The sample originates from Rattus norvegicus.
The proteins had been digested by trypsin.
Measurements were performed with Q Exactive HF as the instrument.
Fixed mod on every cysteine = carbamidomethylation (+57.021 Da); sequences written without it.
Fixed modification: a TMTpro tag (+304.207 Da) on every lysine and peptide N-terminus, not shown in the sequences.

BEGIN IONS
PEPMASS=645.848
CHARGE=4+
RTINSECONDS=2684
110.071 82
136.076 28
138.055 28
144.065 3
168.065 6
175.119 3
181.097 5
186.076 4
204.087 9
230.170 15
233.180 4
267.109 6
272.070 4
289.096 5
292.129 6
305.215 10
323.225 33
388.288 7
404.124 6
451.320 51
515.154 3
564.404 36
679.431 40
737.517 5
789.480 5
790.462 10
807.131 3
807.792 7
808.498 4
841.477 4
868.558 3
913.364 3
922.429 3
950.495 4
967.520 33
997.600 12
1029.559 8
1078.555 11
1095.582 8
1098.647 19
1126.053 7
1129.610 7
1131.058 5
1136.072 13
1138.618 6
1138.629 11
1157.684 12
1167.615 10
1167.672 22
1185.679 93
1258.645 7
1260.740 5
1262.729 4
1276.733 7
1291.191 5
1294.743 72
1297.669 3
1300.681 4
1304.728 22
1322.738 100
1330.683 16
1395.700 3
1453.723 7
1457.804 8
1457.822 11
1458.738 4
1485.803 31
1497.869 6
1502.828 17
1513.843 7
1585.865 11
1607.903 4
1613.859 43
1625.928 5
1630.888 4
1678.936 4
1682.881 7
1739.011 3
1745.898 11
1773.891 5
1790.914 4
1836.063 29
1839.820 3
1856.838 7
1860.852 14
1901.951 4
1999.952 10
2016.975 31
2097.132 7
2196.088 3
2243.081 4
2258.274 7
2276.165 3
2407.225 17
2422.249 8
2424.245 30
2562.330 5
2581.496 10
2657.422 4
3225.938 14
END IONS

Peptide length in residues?
13 amino acid residues.

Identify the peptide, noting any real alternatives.
1. KMETSHYQCQDLK - 0.99

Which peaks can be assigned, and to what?
b6+: 1322.738
b5+: 1185.679
imm. H: 110.071
a6+: 1294.743
y1+: 451.320
b8+: 1613.859
y3+: 679.431
y2+: 564.404
y5+: 967.520
b7+: 1485.803
b11+: 2016.975
imm. Y: 136.076
b6-H2O+: 1304.728
b5-H2O+: 1167.672
b4+: 1098.647
b3+: 997.600
a5+: 1157.684
a8+: 1585.865
a9+: 1745.898
y6-NH3+: 1078.555
b11-NH3+: 1999.952
y4-NH3+: 790.462
intact tag: 305.215
y6+: 1095.582
a7+: 1457.804
y7+: 1258.645
int(CQD): 404.124
int(YQ): 292.129
b9+: 1773.891
b1+: 737.517
y4-H2O+: 789.480
int(QC): 289.096
y5-NH3+: 950.495
b10+: 1901.951
b2+: 868.558
y12++: 922.429
y8+: 1395.700

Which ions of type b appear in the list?
b1, b2, b3, b4, b5, b6, b7, b8, b9, b10 and b11.

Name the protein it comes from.
CAP-Gly domain-containing linker protein 1 (Clip1, Q9JK25), residues 887 to 899 (not unique: other genes encoding it, 1).

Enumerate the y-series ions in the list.
y1, y2, y3, y5, y6, y7, y8 and y12.